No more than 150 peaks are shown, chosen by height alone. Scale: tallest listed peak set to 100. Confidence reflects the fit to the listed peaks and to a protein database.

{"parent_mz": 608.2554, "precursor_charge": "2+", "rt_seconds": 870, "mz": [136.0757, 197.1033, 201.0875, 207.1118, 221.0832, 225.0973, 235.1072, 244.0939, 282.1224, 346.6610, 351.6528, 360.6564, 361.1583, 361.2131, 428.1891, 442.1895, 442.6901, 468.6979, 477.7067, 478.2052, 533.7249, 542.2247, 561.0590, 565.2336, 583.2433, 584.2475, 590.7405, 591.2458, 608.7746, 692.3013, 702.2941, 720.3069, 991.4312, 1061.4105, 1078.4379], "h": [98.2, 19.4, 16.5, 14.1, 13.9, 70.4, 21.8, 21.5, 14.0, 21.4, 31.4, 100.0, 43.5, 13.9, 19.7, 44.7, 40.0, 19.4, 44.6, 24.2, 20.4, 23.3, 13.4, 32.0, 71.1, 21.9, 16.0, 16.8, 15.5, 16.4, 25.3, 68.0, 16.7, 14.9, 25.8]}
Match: HSGVSDHYAEN
Confidence in the match: very high
PTMs: none
Elemental formula: C50H70N16O20
Mass error: +0.8 ppm
Species: Legionella pneumophila
Specificity: one end was not made by the enzyme
Fragment assignments: 136.0757 is imm. Y | 197.1033 is a2 | 201.0875 is internal AE | 207.1118 is internal YA-CO | 225.0973 is b2 | 235.1072 is internal YA | 244.0939 is y2-H2O | 282.1224 is b3 | 351.6528 is b7-H2O++ | 360.6564 is b7++ | 361.1583 is b7++ isotope | 442.1895 is b8++ | 442.6901 is b8++ isotope | 468.6979 is b9-H2O++ | 477.7067 is b9++ | 478.2052 is b9++ isotope | 542.2247 is b10++ | 565.2336 is b6-H2O | 583.2433 is b6 | 584.2475 is b6 isotope | 702.2941 is b7-H2O | 720.3069 is b7 | 991.4312 is y9 | 1061.4105 is y10-NH3 | 1078.4379 is y10

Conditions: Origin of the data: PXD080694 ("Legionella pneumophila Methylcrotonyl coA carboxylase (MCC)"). The study's record names Legionella pneumophila subsp. pneumophila and Legionella pneumophila subsp. pneumophila str. Philadelphia 1. Endogenous methylcrotonyl-CoA carboxylase from Legionella pneumophila was purified by affinity chromatography and resolved by SDS-PAGE. Excised gel bands were analysed by mass spectrometry to confirm the protein components identified in the cryo-EM structure. Recorded for this sample: strain: Philadelphia 1 (ATCC 33152); extract: StrepXT affinity purification, SDS-PAGE gel band. For digestion, trypsin was used. Spectra were acquired on Orbitrap Exploris 240.